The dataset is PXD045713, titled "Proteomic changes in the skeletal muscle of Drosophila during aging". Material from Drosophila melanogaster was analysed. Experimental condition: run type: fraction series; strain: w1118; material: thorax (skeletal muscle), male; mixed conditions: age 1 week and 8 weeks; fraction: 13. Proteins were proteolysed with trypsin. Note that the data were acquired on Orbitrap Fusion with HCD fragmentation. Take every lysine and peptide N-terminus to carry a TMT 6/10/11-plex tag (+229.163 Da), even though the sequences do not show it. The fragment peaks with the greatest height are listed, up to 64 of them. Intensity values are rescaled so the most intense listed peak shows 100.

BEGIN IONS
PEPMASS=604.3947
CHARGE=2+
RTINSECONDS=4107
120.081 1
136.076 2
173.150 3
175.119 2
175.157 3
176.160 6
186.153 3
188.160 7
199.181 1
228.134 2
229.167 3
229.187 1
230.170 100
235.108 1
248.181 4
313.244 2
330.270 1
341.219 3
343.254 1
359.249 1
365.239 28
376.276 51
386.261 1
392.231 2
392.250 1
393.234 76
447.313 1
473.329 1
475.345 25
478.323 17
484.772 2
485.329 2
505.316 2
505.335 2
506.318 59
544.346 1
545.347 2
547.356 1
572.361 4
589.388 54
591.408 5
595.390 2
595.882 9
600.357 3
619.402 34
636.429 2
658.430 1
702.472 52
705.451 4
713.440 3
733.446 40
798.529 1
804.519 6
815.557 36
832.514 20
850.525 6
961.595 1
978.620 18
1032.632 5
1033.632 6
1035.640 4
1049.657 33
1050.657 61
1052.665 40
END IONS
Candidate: IYAVGVK (tentative)
Neutral mass: 1206.775 Da
Peak annotations: {"376.28": "y1", "475.35": "y2", "702.47": "y5", "343.25": "b1", "506.32": "b2", "733.45": "b5", "832.51": "b6", "359.25": "y1-NH3", "478.32": "a2", "705.45": "a5", "804.52": "a6", "595.39": "p-H2O^2", "595.88": "p-NH3^2", "228.13": "int. AVG", "136.08": "imm. Y", "230.17": "intact tag"}